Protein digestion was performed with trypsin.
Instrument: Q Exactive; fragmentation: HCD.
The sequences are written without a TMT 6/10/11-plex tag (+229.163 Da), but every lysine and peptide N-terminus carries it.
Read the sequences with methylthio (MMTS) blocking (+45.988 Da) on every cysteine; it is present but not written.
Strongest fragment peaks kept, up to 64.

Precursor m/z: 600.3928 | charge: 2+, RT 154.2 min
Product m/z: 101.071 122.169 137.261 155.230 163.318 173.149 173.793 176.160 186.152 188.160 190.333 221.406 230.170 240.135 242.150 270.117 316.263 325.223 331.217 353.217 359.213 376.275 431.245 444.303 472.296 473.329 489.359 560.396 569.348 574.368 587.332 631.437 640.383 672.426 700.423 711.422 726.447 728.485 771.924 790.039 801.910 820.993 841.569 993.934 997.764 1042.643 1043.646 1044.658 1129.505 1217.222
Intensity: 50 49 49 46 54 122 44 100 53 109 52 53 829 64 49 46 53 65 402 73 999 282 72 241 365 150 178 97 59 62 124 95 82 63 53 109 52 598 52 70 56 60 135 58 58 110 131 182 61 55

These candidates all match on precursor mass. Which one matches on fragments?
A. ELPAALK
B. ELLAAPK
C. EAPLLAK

A. For the b and y ions, the match counts are 11 for A, 6 for B and 5 for C.

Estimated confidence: secure, 99%
Annotated peaks: cleaved tag at 230.170; PAA internal at 240.135; a1+ at 331.217; LPAA internal at 353.217; b1+ at 359.213; y1+ at 376.275; a2+ at 444.303; b2+ at 472.296; y2+ at 489.359; y3+ at 560.396; b3+ at 569.348; y4+ at 631.437; b4+ at 640.383; b5+ at 711.422; y5+ at 728.485; y6+ at 841.569